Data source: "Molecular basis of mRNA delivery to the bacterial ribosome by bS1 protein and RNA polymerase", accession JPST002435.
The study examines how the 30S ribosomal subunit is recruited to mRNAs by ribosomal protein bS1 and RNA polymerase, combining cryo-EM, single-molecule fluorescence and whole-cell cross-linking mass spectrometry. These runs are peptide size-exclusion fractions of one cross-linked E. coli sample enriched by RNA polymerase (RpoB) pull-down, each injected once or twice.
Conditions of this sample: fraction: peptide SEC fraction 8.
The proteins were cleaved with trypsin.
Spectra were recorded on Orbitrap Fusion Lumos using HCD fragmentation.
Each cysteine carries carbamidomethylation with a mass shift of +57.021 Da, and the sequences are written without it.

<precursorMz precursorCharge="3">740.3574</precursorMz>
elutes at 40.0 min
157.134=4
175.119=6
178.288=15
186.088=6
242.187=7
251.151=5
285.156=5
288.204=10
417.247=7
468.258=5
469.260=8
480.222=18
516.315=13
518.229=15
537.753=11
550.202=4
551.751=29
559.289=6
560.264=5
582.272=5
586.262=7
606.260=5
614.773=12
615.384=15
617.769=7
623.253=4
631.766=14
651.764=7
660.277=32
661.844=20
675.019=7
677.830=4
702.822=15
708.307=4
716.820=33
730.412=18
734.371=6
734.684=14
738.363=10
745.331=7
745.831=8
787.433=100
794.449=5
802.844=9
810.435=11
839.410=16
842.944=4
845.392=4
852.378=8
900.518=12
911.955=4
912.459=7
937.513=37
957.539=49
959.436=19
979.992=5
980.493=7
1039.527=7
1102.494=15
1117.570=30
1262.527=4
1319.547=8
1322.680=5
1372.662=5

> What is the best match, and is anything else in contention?
LHVHDENNE[Methyl]CGIGDVVEIR (prob. 90%)

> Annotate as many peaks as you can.
y7 = 787.43; y9 = 957.54; b12^2+ = 716.82; b11^2+ = 660.28; y10 = 1117.57; b9^2+ = 551.75; b8 = 959.44; b8^2+ = 480.22; y6 = 730.41; b9 = 1102.49; y5 = 615.38; b10^2+ = 631.77; precursor-17^3+ = 734.68; y4 = 516.32; y8 = 900.52; y2 = 288.20; b14^2+ = 802.84; b13^2+ isotope = 745.83; b15^2+ = 852.38; b11 = 1319.55; b11-17^2+ = 651.76; b13^2+ = 745.33; y3 = 417.25; y10^2+ = 559.29; y1 = 175.12; b2 = 251.15; b12-17^2+ = 708.31; b7 = 845.39; b10-17^2+ = 623.25; b10 = 1262.53